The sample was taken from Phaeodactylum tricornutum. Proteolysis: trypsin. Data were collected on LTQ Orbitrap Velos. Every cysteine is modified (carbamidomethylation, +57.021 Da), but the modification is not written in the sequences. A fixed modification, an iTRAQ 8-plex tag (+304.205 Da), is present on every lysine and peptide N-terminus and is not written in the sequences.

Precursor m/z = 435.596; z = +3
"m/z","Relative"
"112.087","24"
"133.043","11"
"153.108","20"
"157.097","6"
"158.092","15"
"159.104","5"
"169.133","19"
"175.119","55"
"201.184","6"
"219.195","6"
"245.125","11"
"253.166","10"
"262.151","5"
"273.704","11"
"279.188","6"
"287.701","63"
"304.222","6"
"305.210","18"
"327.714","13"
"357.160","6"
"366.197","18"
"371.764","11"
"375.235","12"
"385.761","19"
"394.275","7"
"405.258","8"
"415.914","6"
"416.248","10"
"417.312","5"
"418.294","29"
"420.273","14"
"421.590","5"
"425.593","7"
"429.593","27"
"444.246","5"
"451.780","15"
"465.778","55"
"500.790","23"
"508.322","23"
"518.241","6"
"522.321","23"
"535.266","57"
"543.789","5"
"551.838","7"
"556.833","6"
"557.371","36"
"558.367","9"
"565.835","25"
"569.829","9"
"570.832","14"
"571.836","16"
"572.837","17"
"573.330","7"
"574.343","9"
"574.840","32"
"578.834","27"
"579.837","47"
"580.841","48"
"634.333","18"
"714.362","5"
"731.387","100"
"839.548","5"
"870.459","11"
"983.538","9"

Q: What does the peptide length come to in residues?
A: Residues: 8.

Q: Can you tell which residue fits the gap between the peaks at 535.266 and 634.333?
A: The step is 99.067; valine (V) has residue mass 99.068 and matches it.

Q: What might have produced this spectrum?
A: IRPVCLSR (0.99)

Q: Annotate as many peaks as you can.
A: y6 (731.387); b2(2+) (287.701); y4 (535.266); y1 (175.119); b5(2+) (465.778); b2-17 (557.371); b1 (418.294); prec-18(3+) (429.593); b7(2+) (565.835); Imm-R-17 (112.087); b6(2+) (522.321); b4(2+) (385.761); y5 (634.333); whole tag (305.210); y6(2+) (366.197); y1-17 (158.092); b3-17(2+) (327.714); y3 (375.235); y7-17 (870.459); y2-17 (245.125); Imm-C(cam) (133.043); int PVC (357.160); b2-17(2+) (279.188); y4-17 (518.241); b7-18(2+) (556.833); y7(2+) (444.246); y6-17 (714.362); y2 (262.151)

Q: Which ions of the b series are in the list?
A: b1, b2, b4, b5, b6 and b7.

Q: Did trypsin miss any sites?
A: No site was missed.

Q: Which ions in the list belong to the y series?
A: y1, y2, y3, y4, y5, y6 and y7.